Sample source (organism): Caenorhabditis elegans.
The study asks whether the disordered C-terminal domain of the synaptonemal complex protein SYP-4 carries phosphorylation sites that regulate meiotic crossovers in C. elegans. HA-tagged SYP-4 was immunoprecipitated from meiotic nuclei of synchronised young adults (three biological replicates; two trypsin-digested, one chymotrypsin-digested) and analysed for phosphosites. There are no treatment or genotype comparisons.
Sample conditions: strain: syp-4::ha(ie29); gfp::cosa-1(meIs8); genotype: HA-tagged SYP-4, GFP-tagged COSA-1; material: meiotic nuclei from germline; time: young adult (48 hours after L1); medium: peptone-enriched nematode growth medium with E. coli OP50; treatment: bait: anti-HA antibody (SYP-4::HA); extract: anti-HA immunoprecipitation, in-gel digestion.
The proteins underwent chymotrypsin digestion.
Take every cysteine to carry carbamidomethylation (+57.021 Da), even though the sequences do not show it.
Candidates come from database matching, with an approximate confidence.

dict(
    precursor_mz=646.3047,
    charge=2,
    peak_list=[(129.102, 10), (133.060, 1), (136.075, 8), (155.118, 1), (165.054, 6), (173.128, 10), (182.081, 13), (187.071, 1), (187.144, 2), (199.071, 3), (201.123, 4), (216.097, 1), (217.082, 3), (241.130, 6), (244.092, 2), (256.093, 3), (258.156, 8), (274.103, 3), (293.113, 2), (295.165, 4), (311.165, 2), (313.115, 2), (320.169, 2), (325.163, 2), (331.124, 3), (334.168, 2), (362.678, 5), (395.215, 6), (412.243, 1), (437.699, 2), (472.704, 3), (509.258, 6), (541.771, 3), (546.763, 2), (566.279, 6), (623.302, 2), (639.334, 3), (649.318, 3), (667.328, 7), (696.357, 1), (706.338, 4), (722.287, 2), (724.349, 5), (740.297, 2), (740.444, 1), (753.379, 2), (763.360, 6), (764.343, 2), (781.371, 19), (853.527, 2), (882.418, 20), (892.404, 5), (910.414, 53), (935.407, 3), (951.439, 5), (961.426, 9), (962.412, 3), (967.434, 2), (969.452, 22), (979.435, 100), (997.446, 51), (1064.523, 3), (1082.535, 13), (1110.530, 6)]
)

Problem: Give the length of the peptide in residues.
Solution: 12 residues long.

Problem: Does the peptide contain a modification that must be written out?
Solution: No, there is none to report.

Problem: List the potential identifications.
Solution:
* TRHNGTGGESIY (firm, 99%)

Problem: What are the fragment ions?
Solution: immonium Y = 136.075, internal-SI-CO = 173.128, y1 = 182.081, internal-GE = 187.071, internal-ES-H2O = 199.071, internal-SI = 201.123, internal-GTG = 216.097, internal-ES = 217.082, b2-NH3 = 241.130, internal-GGE = 244.092, internal-GES-H2O = 256.093, b2 = 258.156, internal-GES = 274.103, y2 = 295.165, b6-H2O^2+ = 325.163, internal-GGES = 331.124, b6^2+ = 334.168, b7^2+ = 362.678, b3 = 395.215, b4 = 509.258, b11-H2O^2+ = 546.763, b5 = 566.279, a6 = 639.334, b6-H2O = 649.318, b6 = 667.328, a7 = 696.357, b7-H2O = 706.338, b7 = 724.349, a8 = 753.379, b8-H2O = 763.360, b8-NH3 = 764.343, b8 = 781.371, a9 = 882.418, b9-H2O = 892.404, b9 = 910.414, a10 = 969.452, b10-H2O = 979.435, b10 = 997.446, a11 = 1082.535, b11 = 1110.530